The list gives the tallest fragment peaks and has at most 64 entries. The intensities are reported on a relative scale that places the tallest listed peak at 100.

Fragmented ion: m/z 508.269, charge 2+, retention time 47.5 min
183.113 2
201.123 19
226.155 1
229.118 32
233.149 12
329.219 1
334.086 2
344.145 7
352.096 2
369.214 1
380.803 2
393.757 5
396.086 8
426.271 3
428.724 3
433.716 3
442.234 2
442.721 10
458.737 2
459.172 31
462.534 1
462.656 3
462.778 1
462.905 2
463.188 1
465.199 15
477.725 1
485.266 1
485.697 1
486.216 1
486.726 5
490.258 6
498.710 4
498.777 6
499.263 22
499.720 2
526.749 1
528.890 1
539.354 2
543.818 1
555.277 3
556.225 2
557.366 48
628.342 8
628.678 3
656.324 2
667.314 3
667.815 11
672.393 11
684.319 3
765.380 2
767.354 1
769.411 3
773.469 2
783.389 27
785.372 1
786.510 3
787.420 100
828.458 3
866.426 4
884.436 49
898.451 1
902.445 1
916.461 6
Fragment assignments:
233.149 y(2)
557.366 y(5)
672.393 y(6)
787.420 y(7)
916.461 y(8)
458.737 y(8)^2+
229.118 b(2)
344.145 b(3)
459.172 b(4)
556.225 b(5)
684.319 b(6)
783.389 b(7)
884.436 b(8)
442.721 b(8)^2+
539.354 y(5)-H2O
769.411 y(7)-H2O
898.451 y(8)-H2O
765.380 b(7)-H2O
866.426 b(8)-H2O
433.716 b(8)-H2O^2+
201.123 a(2)
656.324 a(6)
499.263 p-H2O^2+
226.155 int. PK
329.219 int. KVT
426.271 int. PKVT
Rank 1: VEDDPKVTL
Posterior probability: 0.99
Monoisotopic mass: 1014.5233 Da; Intensity explained: 77%; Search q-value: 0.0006

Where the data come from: The sample was taken from Homo sapiens. The sample: material: tumor tissue; clinical group: clear cell renal cell carcinoma; extract: HLA class I peptides (W6/32 immunoprecipitation). The peptides were analyzed without enzymatic digestion. Note that the data were acquired on LTQ Orbitrap with CID fragmentation.